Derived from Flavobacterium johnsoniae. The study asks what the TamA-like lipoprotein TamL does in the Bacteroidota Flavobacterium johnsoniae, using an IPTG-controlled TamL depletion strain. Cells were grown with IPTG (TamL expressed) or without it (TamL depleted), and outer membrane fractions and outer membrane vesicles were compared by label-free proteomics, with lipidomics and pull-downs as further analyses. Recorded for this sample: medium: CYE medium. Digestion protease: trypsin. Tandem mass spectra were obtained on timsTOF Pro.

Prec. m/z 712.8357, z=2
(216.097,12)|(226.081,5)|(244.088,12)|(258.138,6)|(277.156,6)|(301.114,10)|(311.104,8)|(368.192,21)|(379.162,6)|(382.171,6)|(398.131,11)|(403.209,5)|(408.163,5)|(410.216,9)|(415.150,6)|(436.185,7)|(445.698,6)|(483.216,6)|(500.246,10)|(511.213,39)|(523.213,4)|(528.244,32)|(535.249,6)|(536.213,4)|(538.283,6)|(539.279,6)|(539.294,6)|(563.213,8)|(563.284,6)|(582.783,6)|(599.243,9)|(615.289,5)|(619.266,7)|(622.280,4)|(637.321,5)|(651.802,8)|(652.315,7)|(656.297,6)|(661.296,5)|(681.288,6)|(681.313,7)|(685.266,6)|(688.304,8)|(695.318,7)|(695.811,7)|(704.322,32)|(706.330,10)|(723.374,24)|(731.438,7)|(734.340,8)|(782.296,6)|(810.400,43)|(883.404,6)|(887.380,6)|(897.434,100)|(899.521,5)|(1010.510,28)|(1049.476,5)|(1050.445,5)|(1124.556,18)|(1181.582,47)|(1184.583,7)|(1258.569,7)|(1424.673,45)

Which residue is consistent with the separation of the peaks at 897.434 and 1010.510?
The gap is 113.076, which matches leucine or isoleucine (L/I), residue mass 113.084.

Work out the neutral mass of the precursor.
1423.657 Da, found by subtracting 1.00728 from the m/z and multiplying the difference by 2.

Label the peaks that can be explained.
y(4) at 538.283 | y(6) +AN at 723.374 | y(7) +S at 810.400 | y(8) +S at 897.434 | y(9) +L at 1010.510 | y(10) +N at 1124.556 | y(11) +G at 1181.582 | b(3) +NEG at 301.114 | b(4) +N at 415.150 | b(5) +L at 528.244 | b(9) at 887.380 | b(10) +Y at 1050.445 | y(6)-NH3 at 706.330 | y(11)-NH3²⁺ at 582.783 | b(2)-H2O at 226.081 | b(4)-NH3 at 398.131 | b(5)-NH3 at 511.213 | b(7)-NH3 at 685.266 | a(2) at 216.097 | a(5) at 500.246 | precursor-NH3²⁺ at 704.322 | precursor at 1424.673 | internal-SANY at 436.185

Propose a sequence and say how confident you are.
NEGNLSSANYVEK (99%)

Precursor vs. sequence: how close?
The calculated value is m/z 712.8362, and the resulting error is -0.8 ppm.

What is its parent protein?
TonB-linked outer membrane protein, SusC/RagA family (SAMN05444388_11728, A0A1M5VF23), residues 528 to 540.